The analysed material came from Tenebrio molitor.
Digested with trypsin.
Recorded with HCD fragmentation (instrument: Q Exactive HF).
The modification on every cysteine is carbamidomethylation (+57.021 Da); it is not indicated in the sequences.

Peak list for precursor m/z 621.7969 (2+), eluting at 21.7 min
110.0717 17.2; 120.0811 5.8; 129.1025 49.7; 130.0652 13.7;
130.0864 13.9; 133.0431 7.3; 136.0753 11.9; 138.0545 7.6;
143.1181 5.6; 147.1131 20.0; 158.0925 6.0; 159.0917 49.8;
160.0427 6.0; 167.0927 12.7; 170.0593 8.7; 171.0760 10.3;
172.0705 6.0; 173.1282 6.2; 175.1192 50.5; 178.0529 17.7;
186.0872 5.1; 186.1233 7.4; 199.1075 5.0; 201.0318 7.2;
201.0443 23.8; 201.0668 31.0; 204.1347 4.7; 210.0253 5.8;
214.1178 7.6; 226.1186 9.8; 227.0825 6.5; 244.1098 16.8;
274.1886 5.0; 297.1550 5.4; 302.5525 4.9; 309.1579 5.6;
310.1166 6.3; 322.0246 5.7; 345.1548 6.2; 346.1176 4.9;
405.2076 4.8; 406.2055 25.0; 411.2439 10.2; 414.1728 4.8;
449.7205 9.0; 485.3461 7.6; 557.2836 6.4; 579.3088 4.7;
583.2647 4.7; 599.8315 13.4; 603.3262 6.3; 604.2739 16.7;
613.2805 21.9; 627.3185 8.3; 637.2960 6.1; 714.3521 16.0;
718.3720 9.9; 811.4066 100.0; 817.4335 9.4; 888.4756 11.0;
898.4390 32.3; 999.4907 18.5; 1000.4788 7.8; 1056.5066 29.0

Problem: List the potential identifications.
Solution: WGTSPSSEHVR
Assignment confidence: 0.99
Also possible: n/a

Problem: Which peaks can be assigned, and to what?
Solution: H immonium (110.07); y1-NH3 (158.09); W immonium (159.09); y1 (175.12); b2 (244.11); y2 (274.19); b3 (345.15); y7 2+ (406.21); y3 (411.24); b4-H2O (414.17); y8 2+ (449.72); precursor-NH3 2+ (613.28); y5 (627.32); PSSEHV internal (637.30); y6 (714.35); y7 (811.41); y8 (898.44); y9 (999.49); y10 (1056.51)

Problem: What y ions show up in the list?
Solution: y1, y2, y3, y5, y6, y7, y8, y9 and y10.

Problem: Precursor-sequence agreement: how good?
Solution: The calculated m/z is 621.7967, so the error is +0.3 ppm.

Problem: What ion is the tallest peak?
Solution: That's y7 at m/z 811.4066, in other words the last 7 residues (PSSEHVR), charge 1+.